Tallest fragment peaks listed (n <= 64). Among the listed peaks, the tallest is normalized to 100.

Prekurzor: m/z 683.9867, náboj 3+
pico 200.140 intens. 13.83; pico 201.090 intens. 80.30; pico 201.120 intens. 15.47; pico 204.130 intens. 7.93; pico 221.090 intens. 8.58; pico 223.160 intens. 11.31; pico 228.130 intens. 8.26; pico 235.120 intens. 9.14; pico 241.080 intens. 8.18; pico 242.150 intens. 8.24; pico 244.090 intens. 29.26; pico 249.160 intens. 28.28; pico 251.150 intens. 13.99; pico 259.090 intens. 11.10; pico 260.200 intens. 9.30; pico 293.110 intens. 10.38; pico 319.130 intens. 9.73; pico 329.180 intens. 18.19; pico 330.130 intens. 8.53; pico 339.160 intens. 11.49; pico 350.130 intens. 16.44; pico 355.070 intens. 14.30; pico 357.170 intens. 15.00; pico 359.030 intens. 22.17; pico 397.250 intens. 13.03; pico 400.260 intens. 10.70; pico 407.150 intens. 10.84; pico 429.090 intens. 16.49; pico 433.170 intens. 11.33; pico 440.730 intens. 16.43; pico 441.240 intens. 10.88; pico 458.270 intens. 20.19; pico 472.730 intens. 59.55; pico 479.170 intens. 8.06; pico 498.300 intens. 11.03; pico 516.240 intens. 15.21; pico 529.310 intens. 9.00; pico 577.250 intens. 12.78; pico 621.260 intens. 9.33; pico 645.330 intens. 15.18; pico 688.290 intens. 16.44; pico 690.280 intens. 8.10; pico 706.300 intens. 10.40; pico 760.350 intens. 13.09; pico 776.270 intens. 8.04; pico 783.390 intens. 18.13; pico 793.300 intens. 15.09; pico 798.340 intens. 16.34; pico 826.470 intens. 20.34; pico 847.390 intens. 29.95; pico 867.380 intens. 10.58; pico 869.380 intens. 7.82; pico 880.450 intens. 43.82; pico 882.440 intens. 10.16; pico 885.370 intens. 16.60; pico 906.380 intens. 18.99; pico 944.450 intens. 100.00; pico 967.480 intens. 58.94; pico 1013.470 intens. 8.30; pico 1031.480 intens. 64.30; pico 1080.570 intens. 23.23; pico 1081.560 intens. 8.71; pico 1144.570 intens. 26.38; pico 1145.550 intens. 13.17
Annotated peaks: y2 +IK at 260.200; y3 +H at 397.250; y4 +T at 498.300; y5 +M(+15.99) at 645.330; y7 +SD at 847.390; y8 +P at 944.450; y8²⁺ at 472.730; y9 +S at 1031.480; y9²⁺ at 516.240; y10 +L at 1144.570; b2 +AE at 201.090; b3 +E at 330.130; b7 at 793.300; b8 +L at 906.380; y8-CH4SO at 880.450; y8-CH4SO²⁺ at 440.730; y9-CH4SO at 967.480; y9-H2O at 1013.470; y10-CH4SO at 1080.570; b7-NH3 at 776.270; GY internal at 221.090; EE-H2O internal at 241.080; EN internal at 244.090; HI internal at 251.150; EE internal at 259.090; YE internal at 293.110
Sequence: AEEGYENLLSPSDM(+15.99)THIK
Estimated probability: 99%
Elemental formula: C87H136N22O33S | Intensity explained: 59% | Source protein: Alpha-2-macroglobulin receptor-associated protein (Lrpap1, Q99068) | Residues: 199-216 | Species: Rattus norvegicus | Precursor neutral mass: 2048.938 Da

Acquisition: Sample organism: Rattus norvegicus. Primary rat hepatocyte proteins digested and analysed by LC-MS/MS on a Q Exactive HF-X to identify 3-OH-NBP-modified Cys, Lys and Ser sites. Cleavage enzyme: trypsin. Instrument used: Q Exactive HF-X.